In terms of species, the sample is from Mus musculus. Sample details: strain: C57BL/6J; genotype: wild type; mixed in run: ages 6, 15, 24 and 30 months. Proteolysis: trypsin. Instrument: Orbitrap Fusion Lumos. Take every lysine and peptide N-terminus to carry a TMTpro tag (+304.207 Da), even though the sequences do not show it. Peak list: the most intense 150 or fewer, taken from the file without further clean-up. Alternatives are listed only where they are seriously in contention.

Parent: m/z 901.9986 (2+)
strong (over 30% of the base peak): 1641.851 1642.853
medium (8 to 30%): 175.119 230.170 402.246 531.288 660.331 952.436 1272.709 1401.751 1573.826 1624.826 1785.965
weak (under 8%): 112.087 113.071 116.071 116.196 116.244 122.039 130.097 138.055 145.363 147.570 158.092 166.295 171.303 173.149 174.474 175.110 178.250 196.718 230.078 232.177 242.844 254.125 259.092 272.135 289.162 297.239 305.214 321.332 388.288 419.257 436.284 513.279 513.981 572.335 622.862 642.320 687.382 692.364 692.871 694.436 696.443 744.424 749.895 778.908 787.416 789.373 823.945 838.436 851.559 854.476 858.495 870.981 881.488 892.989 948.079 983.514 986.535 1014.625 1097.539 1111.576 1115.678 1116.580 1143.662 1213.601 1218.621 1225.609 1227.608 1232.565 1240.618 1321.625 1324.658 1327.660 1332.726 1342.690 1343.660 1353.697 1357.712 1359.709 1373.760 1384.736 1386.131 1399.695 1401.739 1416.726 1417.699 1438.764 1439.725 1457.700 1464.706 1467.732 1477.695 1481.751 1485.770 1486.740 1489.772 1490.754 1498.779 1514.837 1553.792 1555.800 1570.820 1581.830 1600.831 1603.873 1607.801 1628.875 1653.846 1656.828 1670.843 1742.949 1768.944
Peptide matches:
1. NKYEEEINR (confidence 99%)
Chemical formula: C66[13C]14H129N17[15N]4O25 | Calculated mass: 1801.9820 Da | Explained intensity: 34% | Cleavages seen: 8 of 8 | Residues the ladder does not order: none
Fragment ions: 175.12 -> y1; 289.16 -> y2; 402.25 -> y3; 531.29 -> y4; 660.33 -> y5; 789.37 -> y6; 952.44 -> y7; 1384.74 -> y8; 692.87 -> y8(2+); 419.26 -> b1; 851.56 -> b2; 1014.63 -> b3; 1143.66 -> b4; 572.34 -> b4(2+); 1272.71 -> b5; 1401.75 -> b6; 1514.84 -> b7; 1628.88 -> b8; 158.09 -> y1-17; 272.14 -> y2-17; 513.28 -> y4-18; 642.32 -> y5-18; 1373.76 -> a6; 892.99 -> p-18(2+); 112.09 -> R-17 immonium; 305.21 -> intact tag